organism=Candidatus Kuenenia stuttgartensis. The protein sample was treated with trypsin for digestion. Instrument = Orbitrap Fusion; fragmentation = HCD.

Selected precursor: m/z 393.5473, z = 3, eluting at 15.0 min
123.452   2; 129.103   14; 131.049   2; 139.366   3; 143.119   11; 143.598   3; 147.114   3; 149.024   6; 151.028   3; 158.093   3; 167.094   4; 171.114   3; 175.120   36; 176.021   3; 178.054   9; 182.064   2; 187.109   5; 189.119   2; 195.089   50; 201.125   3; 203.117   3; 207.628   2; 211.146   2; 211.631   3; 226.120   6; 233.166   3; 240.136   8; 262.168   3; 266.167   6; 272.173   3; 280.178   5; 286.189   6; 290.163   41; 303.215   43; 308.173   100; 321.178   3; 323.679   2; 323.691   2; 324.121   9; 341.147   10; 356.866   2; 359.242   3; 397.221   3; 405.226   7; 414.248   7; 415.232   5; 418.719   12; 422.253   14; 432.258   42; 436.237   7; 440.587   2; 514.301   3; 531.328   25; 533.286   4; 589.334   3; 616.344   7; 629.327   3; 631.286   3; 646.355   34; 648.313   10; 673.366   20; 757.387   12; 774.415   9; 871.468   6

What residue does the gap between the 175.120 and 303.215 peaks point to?
For a gap of 128.095, the match is lysine (K), with residue mass 128.095.

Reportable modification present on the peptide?
No.

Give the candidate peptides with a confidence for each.
HGIPQDVEKR
ID confidence: secure

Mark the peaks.
143.119 → internal-GI-CO
143.598 → y2-NH3++
158.093 → y1-NH3
167.094 → a2
171.114 → internal-GI
175.120 → y1
195.089 → b2
203.117 → b4++
207.628 → y3-H2O++
211.146 → internal-IP
226.120 → internal-PQ
266.167 → y4++
280.178 → a3
286.189 → y2-NH3
290.163 → b3-H2O
303.215 → y2
308.173 → b3
323.679 → y5++
341.147 → internal-PQD
405.226 → b4
414.248 → y3-H2O
415.232 → y3-NH3
432.258 → y3
436.237 → y7++
514.301 → y4-NH3
531.328 → y4
533.286 → b5
629.327 → y5-NH3
631.286 → b6-NH3
646.355 → y5
648.313 → b6
757.387 → y6-NH3
774.415 → y6
871.468 → y7

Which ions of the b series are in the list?
b2, b3, b4, b5 and b6.

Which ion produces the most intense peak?
You are looking at b3 at m/z 308.173, which corresponds to the first 3 residues (HGI), charge 1+.

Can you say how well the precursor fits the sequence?
Referenced to the computed m/z of 393.5474, the error is -0.3 ppm.

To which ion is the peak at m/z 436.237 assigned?
m/z: 436.237 | Ion: y7++ | Description: the last 7 residues (PQDVEKR), charge 2+